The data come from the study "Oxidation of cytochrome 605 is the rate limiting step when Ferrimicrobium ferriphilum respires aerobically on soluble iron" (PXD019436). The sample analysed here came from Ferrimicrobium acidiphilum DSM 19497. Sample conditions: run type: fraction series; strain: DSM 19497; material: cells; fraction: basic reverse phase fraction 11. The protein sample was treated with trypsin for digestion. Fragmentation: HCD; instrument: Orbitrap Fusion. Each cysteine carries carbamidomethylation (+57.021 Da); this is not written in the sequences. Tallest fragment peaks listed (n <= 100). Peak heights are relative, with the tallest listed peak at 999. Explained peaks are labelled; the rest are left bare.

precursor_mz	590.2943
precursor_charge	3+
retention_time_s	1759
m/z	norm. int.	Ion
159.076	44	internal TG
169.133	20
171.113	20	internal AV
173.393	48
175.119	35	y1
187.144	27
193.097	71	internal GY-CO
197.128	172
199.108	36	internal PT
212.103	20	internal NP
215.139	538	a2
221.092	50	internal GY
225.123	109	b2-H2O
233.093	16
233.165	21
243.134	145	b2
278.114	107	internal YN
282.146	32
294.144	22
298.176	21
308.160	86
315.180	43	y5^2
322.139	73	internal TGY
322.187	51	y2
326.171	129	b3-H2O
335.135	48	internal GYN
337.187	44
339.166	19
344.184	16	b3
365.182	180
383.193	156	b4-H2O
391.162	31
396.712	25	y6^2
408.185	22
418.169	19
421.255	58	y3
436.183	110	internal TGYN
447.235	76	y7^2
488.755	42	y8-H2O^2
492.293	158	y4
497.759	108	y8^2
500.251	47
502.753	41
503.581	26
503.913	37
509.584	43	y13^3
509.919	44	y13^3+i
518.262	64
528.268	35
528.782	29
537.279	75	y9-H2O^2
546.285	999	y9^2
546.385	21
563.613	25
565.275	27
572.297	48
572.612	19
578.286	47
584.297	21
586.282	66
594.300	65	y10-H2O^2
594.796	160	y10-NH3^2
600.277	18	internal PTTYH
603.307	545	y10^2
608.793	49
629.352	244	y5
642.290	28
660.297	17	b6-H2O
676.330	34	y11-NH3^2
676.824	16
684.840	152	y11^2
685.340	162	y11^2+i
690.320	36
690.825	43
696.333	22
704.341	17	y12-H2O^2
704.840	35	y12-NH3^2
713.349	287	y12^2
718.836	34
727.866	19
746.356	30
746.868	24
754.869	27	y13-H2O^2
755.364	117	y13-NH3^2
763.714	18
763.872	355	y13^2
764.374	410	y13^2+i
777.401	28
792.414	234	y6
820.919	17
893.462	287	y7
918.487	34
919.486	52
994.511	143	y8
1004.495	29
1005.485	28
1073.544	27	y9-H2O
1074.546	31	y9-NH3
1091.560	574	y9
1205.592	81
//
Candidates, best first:
- ELTGYNPTTYHAVFR [firm]
PTMs: none | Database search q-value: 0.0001